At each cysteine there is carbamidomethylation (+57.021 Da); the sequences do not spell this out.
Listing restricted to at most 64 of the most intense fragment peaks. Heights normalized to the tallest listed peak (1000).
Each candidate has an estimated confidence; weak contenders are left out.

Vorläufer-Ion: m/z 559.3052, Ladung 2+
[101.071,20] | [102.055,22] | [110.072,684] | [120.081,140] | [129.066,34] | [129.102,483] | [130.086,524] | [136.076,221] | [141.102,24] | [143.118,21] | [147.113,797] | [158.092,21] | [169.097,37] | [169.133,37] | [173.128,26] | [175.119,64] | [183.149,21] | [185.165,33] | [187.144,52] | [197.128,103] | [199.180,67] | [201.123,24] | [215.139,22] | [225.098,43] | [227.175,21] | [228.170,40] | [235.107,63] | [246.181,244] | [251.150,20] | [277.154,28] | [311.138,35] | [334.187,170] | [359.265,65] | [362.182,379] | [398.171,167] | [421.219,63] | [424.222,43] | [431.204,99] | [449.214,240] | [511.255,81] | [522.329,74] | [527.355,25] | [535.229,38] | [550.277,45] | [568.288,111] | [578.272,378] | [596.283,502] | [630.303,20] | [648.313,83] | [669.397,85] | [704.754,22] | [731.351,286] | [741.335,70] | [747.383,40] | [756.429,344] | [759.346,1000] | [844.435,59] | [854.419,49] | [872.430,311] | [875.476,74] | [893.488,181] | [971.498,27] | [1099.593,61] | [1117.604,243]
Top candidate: (pyro)-QIHSFYLVK, tentative, 50%; alternatively (pyro)-QIHSFYIVK, tentative, 50%
Peak labels under the best match: 759.346 b6+; 147.113 y1+; 110.072 Imm-H; 130.086 y1-NH3+; 596.283 b5+; 129.102 y1-H2O+; 362.182 b3+; 578.272 b5-H2O+; 756.429 y6+; 872.430 b7+; 731.351 a6+; 246.181 y2+; 1117.604 prec+; 449.214 b4+; 136.076 Imm-Y; 893.488 y7+; 334.187 a3+; 398.171 SFY internal; 120.081 Imm-F; 568.288 a5+; 197.128 a2+; 431.204 b4-H2O+; 669.397 y5+; 511.255 SFYL internal; 522.329 y4+; 875.476 y7-H2O+; 741.335 b6-H2O+; 359.265 y3+; 235.107 SF internal; 421.219 a4+; 844.435 a7+; 854.419 b7-H2O+; 225.098 HS internal; 424.222 FYL internal; 228.170 y2-H2O+; 535.229 HSFY internal; 311.138 FY internal; 277.154 YL internal; 971.498 b8+; 101.071 Imm-Q; 251.150 IH internal

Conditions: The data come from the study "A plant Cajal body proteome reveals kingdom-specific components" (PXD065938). Source organism: Nicotiana benthamiana. Conditions of this sample: material: leaf; extract: streptavidin-enriched biotinylated proteins; treatment: biotin labelling; method: Q Exactive HF, top7; pooled peak list. Digestion was done with trypsin. Multiply charged fragments may be listed at their singly charged m/z, since the data were charge-deconvoluted.